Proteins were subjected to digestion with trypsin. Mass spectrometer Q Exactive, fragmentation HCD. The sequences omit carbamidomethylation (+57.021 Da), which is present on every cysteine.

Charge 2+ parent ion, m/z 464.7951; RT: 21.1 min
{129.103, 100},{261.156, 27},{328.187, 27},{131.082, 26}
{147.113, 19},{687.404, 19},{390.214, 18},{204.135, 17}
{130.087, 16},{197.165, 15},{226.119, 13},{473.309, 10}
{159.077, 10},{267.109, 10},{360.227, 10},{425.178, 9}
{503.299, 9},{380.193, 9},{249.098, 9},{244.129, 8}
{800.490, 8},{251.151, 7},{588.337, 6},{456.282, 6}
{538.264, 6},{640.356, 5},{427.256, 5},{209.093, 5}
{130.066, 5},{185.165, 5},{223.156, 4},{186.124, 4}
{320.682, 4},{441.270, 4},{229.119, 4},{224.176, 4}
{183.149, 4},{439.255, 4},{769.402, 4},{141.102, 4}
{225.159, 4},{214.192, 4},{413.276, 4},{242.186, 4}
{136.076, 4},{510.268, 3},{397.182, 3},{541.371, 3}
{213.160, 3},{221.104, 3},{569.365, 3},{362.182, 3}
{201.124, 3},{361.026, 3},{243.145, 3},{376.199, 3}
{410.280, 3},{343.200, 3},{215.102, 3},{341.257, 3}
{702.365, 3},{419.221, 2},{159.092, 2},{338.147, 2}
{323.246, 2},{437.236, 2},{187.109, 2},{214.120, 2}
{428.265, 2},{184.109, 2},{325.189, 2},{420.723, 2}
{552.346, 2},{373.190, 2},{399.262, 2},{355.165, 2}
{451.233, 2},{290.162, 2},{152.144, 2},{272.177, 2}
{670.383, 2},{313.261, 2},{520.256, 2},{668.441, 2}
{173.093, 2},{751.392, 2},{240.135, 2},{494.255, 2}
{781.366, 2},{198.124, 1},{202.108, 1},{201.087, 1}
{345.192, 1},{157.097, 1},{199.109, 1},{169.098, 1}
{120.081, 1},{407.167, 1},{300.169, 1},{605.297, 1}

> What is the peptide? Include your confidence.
{"KIVDIVNK": 0.99}

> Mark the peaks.
129.103 y1-H2O
130.087 y1-NH3
147.113 y1
214.192 a2
224.176 b2-H2O
225.159 b2-NH3
242.186 b2
243.145 y2-H2O
244.129 y2-NH3
261.156 y2
313.261 a3
323.246 b3-H2O
328.187 internal IVD
341.257 b3
343.200 y3-NH3
360.227 y3
427.256 internal VDIV
439.255 b4-NH3
441.270 internal IVDI
456.282 b4
473.309 y4
541.371 a5
552.346 b5-NH3
569.365 b5
588.337 y5
668.441 b6
670.383 y6-NH3
687.404 y6
800.490 y7

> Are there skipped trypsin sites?
Total missed: 1 (after K1).